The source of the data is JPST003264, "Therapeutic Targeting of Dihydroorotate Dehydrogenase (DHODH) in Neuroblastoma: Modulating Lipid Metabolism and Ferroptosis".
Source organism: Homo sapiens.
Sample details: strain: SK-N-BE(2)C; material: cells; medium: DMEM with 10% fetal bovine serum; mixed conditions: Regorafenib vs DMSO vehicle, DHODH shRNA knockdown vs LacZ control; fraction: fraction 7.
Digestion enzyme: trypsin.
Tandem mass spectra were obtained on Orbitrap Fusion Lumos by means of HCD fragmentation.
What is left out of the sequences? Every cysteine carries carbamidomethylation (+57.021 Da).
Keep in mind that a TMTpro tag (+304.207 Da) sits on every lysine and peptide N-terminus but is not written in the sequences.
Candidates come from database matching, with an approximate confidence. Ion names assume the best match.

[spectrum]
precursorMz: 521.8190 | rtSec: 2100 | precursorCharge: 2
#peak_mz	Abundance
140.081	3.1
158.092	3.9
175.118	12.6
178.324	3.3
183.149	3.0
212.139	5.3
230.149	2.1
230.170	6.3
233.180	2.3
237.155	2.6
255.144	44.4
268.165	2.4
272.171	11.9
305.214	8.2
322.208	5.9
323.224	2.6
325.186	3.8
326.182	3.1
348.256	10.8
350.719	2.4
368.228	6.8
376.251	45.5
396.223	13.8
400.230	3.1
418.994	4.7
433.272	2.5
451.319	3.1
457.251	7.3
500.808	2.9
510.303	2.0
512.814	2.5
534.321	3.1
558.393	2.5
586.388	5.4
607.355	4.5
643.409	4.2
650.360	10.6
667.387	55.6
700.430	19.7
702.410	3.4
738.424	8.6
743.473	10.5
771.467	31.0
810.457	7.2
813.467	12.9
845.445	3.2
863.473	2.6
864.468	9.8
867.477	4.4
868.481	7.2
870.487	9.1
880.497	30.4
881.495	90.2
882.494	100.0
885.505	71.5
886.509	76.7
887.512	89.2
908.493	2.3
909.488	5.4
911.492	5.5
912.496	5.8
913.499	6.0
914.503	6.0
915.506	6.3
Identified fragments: 175.118 is y1+; 272.171 is y2+; 400.230 is y4+; 457.251 is y5+; 667.387 is y7+; 376.251 is b1+; 586.388 is b3+; 643.409 is b4+; 700.430 is b5+; 771.467 is b6+; 158.092 is y1-NH3+; 255.144 is y2-NH3+; 326.182 is y3-NH3+; 650.360 is y7-NH3+; 348.256 is a1+; 558.393 is a3+; 743.473 is a6+; 512.814 is parent-H2O++; 268.165 is int PLG; 325.186 is int PLGG; 396.223 is int PLGGA; 305.214 is whole tag
Top hit: APLGGAPR (very strong)
Mods: only the fixed ones
Monoisotopic mass: 1041.6256 Da
Mass error: -2.0 ppm
Share of listed intensity explained: 33%
Bond coverage: 6 of 7
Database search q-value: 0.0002
Source protein: Phosphomevalonate kinase (PMVK, Q15126)
Protein's organism: Homo sapiens
Neutral mass: 1041.623 Da